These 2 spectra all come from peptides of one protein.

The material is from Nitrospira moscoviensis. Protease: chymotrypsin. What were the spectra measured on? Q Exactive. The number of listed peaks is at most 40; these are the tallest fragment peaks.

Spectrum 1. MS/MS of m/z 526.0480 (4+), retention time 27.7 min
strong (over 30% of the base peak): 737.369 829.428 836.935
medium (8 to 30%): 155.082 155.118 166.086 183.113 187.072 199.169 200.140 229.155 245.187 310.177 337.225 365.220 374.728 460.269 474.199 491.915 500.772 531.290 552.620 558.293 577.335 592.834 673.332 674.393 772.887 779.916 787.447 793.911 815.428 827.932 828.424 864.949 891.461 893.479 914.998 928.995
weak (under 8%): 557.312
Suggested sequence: KAPGFGDRRKAMLEDIAIL
Estimated probability: 99%
Close rivals: none
Assigned peaks: 836.935: b_15^2 | 829.428: b_8 | 928.995: b_17^2 | 893.479: b_16^2 | 245.187: y_2 | 828.424: b_15-NH3^2 | 200.140: b_2 | 183.113: b_2-NH3 | 155.082: PG internal | 592.834: b_11^2 | 474.199: PGFGD internal | 827.932: b_15-H2O^2 | 673.332: b_7 | 557.312: b_10^2

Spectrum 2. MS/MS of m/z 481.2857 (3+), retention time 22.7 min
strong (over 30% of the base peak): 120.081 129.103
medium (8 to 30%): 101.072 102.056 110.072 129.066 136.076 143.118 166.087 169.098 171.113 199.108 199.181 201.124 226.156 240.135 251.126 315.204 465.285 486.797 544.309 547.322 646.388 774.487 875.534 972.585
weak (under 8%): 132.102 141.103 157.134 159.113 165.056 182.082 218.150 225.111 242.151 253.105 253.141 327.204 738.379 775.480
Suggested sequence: AGIIDPTKVSRTAL
Estimated probability: 99%
Close rivals: none
Assigned peaks: 315.204: KVS internal | 486.797: y_9^2 | 972.585: y_9 | 646.388: y_6 | 547.322: y_5 | 774.487: y_7 | 129.066: b_2 | 101.072: a_2 | 875.534: y_8 | 544.309: y_10^2 | 132.102: y_1 | 327.204: PTK internal | 242.151: b_3

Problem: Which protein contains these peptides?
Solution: Chaperonin GroEL (groEL, A0A0K2G9S5).

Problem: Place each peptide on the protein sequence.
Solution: KAPGFGDRRKAMLEDIAIL (276-294), AGIIDPTKVSRTAL (490-503).

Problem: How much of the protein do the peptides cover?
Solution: 33 of 545 residues; coverage 6%.